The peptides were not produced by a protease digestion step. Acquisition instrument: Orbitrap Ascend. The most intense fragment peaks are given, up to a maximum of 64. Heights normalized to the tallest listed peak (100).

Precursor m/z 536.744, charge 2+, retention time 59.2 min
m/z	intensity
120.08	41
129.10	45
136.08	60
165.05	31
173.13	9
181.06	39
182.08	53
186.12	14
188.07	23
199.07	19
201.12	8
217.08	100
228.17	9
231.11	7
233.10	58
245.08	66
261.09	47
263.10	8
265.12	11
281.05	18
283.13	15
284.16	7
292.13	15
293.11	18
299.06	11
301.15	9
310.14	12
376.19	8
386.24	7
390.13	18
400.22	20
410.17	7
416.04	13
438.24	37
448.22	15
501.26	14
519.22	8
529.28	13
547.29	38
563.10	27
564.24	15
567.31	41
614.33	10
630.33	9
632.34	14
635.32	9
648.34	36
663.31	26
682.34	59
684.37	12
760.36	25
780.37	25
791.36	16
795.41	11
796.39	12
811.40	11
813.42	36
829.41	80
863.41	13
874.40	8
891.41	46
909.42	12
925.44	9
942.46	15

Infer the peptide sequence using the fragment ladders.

The precursor m/z of 536.744 at charge 2+ translates to a neutral mass of 1071.473 Da.

y ladder as read from the C-terminus, with water plus a proton (19.018) as the base:
y1 182.08: +163.06 = Y
y3 410.17: +228.09 = a mass that would fit M + P, or N + N
y? 780.37: +370.20 = an open gap
y? 909.42: +129.05 = E
Mass difference, last y ion to MH+: 163.06 = Y

b series, read from the N-terminus, starting from a proton (1.007):
b2 293.11: +292.10 = a mass that would fit E + Y
b4 564.24: +271.13 = a mass that would fit D + R
b5 663.31: +99.07 = V
b6 760.36: +97.05 = P
b7 891.41: +131.05 = M
Last b ion to whole peptide (MH+, less water): 163.06 = Y

Putting the steps together: YE{271.13}VPMY. This is not a full sequence.

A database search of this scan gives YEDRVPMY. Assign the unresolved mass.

271.13: DR, 271.128 by calculation
Total: 1071.470 Da calculated, 1071.473 Da from the precursor.

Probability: 99%
Peak identities: imm Y (136.08); y1+ (182.08); b7+ (891.41); b5+ (663.31); b6+ (760.36); y6+ (780.37); b2+ (293.11); b3-H2O+ (390.13); b4+ (564.24); a7+ (863.41); y7+ (909.42); a2+ (265.12); a5+ (635.32); y3+ (410.17)
Likely co-fragmented peptide: MEEFVKQY, 2+, precursor 537.25. Ions: b2+ (261.09); y2+ (310.14); y3+ (438.24); y5+ (684.37); y6+ (813.42); y7+ (942.46)